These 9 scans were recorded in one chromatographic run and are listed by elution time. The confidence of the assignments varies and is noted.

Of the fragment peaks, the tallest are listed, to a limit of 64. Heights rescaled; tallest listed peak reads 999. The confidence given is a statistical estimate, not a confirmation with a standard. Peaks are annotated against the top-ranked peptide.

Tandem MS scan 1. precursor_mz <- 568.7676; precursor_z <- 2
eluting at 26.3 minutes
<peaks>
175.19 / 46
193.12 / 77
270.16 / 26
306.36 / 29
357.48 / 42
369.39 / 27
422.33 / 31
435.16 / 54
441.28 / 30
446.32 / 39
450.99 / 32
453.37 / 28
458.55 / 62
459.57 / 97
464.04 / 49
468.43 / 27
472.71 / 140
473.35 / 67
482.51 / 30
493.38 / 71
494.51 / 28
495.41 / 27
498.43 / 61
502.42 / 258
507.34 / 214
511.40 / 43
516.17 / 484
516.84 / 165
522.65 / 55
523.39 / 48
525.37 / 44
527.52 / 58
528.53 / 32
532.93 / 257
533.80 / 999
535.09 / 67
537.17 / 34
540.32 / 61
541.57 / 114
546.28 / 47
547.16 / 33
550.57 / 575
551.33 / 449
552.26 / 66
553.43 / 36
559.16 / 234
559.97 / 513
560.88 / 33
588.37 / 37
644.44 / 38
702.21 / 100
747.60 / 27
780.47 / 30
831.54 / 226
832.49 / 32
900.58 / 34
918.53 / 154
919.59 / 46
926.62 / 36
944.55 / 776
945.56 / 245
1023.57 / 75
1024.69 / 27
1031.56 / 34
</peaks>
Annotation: 175.19: y2-H2O+; 193.12: y2+; 306.36: y3+; 357.48: b3+; 435.16: y4+; 441.28: b4-NH3+; 472.71: b8++; 507.34: b9-H2O++; 516.17: b9++; 546.28: y5-H2O+; 559.97: precursor-H2O++; 702.21: b6+; 780.47: y7+; 831.54: b7+; 832.49: b7+ isotope; 926.62: b8-H2O+; 944.55: b8+; 945.56: b8+ isotope; 1023.57: y9+; 1024.69: y9+ isotope; 1031.56: b9+
Best match: LN[Deamidated]KTDEEISS
Probability correct: 95%
Also possible: n/a
Intensity explained: 41%
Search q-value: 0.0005

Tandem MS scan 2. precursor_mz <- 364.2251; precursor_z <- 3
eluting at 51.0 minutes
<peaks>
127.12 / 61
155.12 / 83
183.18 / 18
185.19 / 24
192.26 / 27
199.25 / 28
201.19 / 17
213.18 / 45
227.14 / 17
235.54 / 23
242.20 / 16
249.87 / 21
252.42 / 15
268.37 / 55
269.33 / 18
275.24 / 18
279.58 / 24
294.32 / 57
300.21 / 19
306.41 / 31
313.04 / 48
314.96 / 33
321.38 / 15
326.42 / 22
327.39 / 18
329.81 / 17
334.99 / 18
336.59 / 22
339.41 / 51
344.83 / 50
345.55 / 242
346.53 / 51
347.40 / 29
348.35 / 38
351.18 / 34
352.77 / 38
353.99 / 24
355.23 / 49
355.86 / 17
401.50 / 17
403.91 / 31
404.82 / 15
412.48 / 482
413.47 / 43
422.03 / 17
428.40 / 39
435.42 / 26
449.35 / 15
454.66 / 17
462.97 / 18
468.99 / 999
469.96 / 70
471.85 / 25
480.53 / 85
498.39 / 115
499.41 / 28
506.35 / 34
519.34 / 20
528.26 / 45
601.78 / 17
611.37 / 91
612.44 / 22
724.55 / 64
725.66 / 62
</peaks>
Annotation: 155.12: b2+; 268.37: b3+; 306.41: y5++; 345.55: y9+++; 412.48: y7++; 468.99: y8++; 480.53: b5+; 498.39: y4+; 499.41: y4+ isotope; 611.37: y5+; 612.44: y5+ isotope; 724.55: y6+
Best match: GPLVILDHVK
Probability correct: 99%
Also possible: n/a
Intensity explained: 60%
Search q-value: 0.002

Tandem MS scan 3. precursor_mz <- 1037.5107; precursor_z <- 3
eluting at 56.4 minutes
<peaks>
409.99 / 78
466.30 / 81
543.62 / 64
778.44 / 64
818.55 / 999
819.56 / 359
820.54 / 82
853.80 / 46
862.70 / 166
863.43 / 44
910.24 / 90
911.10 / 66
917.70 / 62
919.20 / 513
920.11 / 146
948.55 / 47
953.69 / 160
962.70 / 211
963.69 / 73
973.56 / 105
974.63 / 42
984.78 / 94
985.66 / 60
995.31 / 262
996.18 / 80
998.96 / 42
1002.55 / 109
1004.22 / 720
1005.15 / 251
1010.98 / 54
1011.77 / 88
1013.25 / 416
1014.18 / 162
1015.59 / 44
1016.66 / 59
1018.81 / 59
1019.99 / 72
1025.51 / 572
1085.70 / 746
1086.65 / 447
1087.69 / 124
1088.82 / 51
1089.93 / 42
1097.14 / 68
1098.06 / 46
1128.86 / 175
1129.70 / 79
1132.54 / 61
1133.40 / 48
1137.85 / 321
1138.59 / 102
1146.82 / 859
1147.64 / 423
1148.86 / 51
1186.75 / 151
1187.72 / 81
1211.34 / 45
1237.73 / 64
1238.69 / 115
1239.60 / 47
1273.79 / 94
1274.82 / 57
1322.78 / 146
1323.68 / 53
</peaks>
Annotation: 409.99: y8++; 466.30: y4+; 543.62: y11++; 778.44: b6+; 818.55: y8+; 819.56: y8+ isotope; 862.70: b17++; 910.24: b18-H2O++; 917.70: y9+; 919.20: b18++; 953.69: b19-H2O++; 962.70: b19++; 1004.22: b20-H2O++; 1013.25: b20++; 1085.70: y11+; 1086.65: y11+ isotope; 1097.14: b22++; 1137.85: b23-H2O++; 1146.82: b23++; 1186.75: y12+; 1187.72: y12+ isotope; 1273.79: y13+; 1274.82: y13+ isotope; 1322.78: b27++
Best match: DRDFEDPYSGGPSASAALSTPAVPGPTPPPR with an M+1 precursor
Probability correct: 90%
Also possible: n/a
Intensity explained: 62%
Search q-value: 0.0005

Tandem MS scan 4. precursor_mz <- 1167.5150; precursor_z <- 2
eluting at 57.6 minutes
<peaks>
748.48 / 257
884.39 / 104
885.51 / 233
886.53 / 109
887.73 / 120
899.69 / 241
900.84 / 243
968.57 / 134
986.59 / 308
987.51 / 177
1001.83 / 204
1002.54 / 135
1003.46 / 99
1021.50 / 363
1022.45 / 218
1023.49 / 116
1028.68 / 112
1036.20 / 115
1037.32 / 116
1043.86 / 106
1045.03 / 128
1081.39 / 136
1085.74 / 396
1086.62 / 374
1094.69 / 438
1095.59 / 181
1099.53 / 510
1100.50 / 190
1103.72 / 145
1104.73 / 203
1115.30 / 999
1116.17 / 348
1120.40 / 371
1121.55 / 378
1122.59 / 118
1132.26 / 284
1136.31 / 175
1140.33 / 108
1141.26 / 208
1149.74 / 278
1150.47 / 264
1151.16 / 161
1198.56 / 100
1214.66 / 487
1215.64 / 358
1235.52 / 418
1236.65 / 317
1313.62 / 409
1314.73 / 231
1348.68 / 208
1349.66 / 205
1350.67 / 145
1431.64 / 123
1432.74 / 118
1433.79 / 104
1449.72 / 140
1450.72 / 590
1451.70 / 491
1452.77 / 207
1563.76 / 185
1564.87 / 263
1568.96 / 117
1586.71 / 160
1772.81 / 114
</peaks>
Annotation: 748.48: y6+; 884.39: b7+; 885.51: y7+; 886.53: y7+ isotope; 899.69: y15++; 968.57: y8-H2O+; 986.59: y8+; 987.51: y8+ isotope; 1021.50: b8+; 1022.45: b8+ isotope; 1037.32: y17++; 1094.69: b18++; 1099.53: y9+; 1100.50: y9+ isotope; 1120.40: b9+; 1214.66: y10+; 1215.64: y10+ isotope; 1235.52: b10+; 1236.65: b10+ isotope; 1313.62: y11+; 1314.73: y11+ isotope; 1348.68: b11+; 1349.66: b11+ isotope; 1431.64: b12-H2O+; 1432.74: b12-H2O+ isotope; 1449.72: b12+; 1450.72: y12+; 1451.70: y12+ isotope; 1563.76: y13+; 1586.71: b13+; 1772.81: b14+
Best match: SC[Propionamide]C[Carbamidomethyl]DYALHVDITHWNDSVK
Probability correct: 70%
Also possible: n/a

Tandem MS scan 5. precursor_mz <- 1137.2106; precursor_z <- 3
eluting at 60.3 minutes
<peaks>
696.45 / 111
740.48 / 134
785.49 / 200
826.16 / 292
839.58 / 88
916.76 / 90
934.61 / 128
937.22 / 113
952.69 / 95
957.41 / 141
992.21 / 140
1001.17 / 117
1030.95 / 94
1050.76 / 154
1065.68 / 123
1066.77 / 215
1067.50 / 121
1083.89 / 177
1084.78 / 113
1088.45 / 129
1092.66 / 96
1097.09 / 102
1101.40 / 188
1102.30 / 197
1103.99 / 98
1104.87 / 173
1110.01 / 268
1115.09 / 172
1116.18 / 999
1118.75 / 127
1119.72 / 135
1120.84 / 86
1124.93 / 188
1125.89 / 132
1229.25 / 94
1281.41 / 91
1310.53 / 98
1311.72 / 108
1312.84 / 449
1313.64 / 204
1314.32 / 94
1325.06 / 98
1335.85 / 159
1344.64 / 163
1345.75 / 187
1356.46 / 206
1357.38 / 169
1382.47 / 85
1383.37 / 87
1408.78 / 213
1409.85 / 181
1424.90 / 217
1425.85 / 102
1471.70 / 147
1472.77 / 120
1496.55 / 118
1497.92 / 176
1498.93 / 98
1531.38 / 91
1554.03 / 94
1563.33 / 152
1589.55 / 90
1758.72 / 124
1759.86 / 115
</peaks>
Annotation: 740.48: y7+; 785.49: b6+; 839.58: y8+; 934.61: y9-H2O+; 952.69: y9+; 1050.76: y19++; 1065.68: y10+; 1066.77: b9+; 1229.25: y22++; 1310.53: b11+; 1311.72: y12+; 1312.84: y24++; 1335.85: b23++; 1408.78: y13+; 1409.85: y13+ isotope; 1563.33: y28++; 1758.72: b15+; 1759.86: b15+ isotope
Best match: FHEFHSPALEDADFDN[Deamidated]KPM[Oxidation]VLLVGQYSTGK
Probability correct: 80%
Also possible: FHEFHSPALEDADFDNKPM[Oxidation]VLLVGQYSTGK with an M+1 precursor [5%]

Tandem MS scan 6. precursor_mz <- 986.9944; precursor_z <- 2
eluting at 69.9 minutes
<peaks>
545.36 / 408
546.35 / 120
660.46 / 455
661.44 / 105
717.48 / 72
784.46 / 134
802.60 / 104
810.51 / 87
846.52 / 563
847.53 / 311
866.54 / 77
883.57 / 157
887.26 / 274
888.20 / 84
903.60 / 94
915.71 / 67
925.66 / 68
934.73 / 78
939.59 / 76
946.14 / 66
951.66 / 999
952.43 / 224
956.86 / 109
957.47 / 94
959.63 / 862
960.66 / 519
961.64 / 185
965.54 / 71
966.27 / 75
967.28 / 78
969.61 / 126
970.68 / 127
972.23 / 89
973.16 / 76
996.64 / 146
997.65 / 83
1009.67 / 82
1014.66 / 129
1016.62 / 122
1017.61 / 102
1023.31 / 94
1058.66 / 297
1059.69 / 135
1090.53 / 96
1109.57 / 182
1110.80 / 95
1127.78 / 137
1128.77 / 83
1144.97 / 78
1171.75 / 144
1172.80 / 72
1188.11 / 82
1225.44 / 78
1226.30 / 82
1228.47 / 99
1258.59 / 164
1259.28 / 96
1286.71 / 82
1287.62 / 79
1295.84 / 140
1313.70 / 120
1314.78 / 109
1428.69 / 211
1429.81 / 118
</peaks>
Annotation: 545.36: y5+; 546.35: y5+ isotope; 660.46: y6+; 661.44: y6+ isotope; 784.46: b8-H2O+; 802.60: b8+; 846.52: y7+; 847.53: y7+ isotope; 887.26: y16++; 915.71: b9+; 959.63: y8+; 960.66: y8+ isotope; 996.64: b10-H2O+; 997.65: b10-H2O+ isotope; 1014.66: b10+; 1058.66: y9+; 1059.69: y9+ isotope; 1127.78: b11+; 1128.77: b11+ isotope; 1171.75: y10+; 1172.80: y10+ isotope; 1286.71: y11+; 1287.62: y11+ isotope; 1295.84: b12-H2O+; 1313.70: b12+; 1314.78: b12+ isotope; 1428.69: b13+; 1429.81: b13+ isotope
Best match: ISVGSD[Carbamidomethyl]ADLVIWDPDSVK
Probability correct: 30%
Also possible: ISVGSDAD[Carbamidomethyl]LVIWDPDSVK [5%]

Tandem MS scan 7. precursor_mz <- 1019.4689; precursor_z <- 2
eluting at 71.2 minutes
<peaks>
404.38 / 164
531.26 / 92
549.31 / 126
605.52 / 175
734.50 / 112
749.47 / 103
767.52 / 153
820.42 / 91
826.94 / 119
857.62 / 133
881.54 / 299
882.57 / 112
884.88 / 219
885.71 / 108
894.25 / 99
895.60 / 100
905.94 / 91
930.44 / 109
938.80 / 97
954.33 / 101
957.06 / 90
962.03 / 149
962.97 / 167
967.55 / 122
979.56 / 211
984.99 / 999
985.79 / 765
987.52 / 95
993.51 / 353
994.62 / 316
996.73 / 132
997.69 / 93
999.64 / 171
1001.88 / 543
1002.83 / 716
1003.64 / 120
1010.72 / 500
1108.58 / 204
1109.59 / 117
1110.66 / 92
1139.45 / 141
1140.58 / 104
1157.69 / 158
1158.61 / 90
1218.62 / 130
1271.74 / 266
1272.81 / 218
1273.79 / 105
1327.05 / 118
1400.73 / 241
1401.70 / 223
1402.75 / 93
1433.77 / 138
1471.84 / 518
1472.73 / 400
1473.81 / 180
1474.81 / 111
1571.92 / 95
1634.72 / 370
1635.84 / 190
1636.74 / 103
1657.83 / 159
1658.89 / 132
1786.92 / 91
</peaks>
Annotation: 549.31: b5-H2O+; 605.52: y5+; 734.50: y6+; 749.47: b7-H2O+; 767.52: b7+; 881.54: y7+; 882.57: y7+ isotope; 930.44: b8+; 962.03: y16++; 994.62: y8+; 1010.72: precursor-H2O++; 1108.58: y9+; 1109.59: y9+ isotope; 1157.69: b10+; 1158.61: b10+ isotope; 1271.74: y10+; 1272.81: y10+ isotope; 1400.73: y11+; 1401.70: y11+ isotope; 1433.77: b12+; 1471.84: y12+; 1472.73: y12+ isotope; 1657.83: y14+; 1658.89: y14+ isotope
Best match: N[Deamidated]HQSVAEYNIFEGMELR
Probability correct: 55%
Also possible: NHQ[Deamidated]SVAEYNIFEGMELR [35%]

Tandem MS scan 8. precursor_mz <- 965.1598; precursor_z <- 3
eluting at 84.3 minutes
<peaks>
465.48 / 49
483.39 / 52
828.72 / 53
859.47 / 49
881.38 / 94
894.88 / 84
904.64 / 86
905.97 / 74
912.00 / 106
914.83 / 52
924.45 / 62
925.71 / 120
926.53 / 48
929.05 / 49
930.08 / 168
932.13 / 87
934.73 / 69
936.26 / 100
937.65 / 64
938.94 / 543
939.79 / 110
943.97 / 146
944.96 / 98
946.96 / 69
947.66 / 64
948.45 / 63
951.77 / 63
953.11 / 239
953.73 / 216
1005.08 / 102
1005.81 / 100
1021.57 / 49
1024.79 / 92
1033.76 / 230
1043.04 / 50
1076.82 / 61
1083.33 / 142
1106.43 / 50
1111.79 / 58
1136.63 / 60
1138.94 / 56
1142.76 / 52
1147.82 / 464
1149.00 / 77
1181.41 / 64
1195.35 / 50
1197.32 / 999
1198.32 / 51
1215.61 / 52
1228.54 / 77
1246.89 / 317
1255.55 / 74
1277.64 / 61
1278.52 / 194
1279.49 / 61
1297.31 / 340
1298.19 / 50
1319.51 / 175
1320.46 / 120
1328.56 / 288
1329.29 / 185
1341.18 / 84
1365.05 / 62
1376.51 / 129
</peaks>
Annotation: 904.64: y16++; 936.26: b19-H2O++; 1033.76: y18++; 1083.33: y19++; 1147.82: y20++; 1197.32: y21++; 1246.89: y22++; 1297.31: y23++; 1376.51: y25++
Best match: AAGTTVVEVEEIVDIGSFAPEDIH[Carbamidomethyl]IPK
Probability correct: 10%
Also possible: AAGTTVVEVEEIVDIGSFAPED[Carbamidomethyl]IHIPK [10%]; AAGTTVVEVEEIVDIGSFAPE[Carbamidomethyl]DIHIPK [5%]; AAGTTVVEVEEIVD[Carbamidomethyl]IGSFAPEDIHIPK [5%]

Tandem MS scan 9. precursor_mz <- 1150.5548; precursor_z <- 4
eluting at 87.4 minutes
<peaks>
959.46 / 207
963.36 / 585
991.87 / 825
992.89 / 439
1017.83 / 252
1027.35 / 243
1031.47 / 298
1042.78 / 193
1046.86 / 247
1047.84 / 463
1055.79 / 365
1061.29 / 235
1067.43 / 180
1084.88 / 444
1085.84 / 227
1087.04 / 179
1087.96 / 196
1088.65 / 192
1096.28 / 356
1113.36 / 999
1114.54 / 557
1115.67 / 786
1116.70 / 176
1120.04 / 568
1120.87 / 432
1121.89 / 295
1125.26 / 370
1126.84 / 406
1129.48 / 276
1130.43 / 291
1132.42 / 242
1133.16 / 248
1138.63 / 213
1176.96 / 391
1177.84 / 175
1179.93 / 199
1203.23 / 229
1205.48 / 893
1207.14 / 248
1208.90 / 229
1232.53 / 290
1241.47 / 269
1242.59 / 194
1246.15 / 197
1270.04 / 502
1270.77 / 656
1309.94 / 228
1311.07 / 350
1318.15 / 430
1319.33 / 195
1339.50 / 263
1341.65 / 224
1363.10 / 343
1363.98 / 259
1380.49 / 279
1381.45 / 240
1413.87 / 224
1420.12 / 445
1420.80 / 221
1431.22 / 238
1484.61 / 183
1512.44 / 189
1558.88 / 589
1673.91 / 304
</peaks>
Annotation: 1031.47: b16++; 1096.28: b17++; 1113.36: y18++; 1115.67: b9+; 1116.70: b9+ isotope; 1205.48: y20++ or y29+++; 1270.04: y21++; 1309.94: b21++; 1341.65: b11+; 1363.10: y22++; 1420.12: y23++
Best match: VIDFHYPNELLQEYNWELADQPQNLEEILTH[Carbamidomethyl]C[Carbamidomethyl]QTTLK
Probability correct: 10%
Also possible: VIDFHYPNELLQEYNWE[Carbamidomethyl]LADQPQNLEEILTHC[Carbamidomethyl]QTTLK [10%]; VIDFHYPNELLQEYNWELADQPQNLEE[Carbamidomethyl]ILTHC[Carbamidomethyl]QTTLK [5%]

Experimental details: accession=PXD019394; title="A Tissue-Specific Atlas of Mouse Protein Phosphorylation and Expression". The sample was sourced from Mus musculus. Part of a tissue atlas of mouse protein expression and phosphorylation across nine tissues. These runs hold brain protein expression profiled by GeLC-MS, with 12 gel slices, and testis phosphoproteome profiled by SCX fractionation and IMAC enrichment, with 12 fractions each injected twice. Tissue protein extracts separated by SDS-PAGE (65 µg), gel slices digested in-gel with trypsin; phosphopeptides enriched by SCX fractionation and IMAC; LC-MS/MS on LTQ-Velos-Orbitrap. Sample details: run type: fraction series; material: brain; extract: whole proteome, in-gel tryptic digest; fraction: 7. Digestion of the proteins employed trypsin. Which fragmentation method? CID. MS2 resolution: low (0.5 m/z tolerance).